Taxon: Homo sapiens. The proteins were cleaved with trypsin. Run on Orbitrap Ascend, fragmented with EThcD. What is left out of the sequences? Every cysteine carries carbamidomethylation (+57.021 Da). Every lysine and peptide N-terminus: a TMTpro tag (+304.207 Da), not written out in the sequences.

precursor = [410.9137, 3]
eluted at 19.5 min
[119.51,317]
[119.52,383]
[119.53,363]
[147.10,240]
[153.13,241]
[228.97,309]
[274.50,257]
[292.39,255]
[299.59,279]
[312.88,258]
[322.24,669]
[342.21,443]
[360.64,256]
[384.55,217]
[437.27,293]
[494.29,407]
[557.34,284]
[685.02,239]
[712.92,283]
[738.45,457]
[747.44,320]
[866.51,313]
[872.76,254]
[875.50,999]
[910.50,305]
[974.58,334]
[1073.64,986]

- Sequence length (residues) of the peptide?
  8 residues.

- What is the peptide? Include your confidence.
  DGRPQVVR
Estimated confidence: 99%

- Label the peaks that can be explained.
  m/z 738.45: z6+
m/z 437.27: c1+
m/z 494.29: c2+
m/z 747.44: c4+
m/z 875.50: c5+
m/z 974.58: c6+
m/z 1073.64: c7+

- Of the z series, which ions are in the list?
  z6.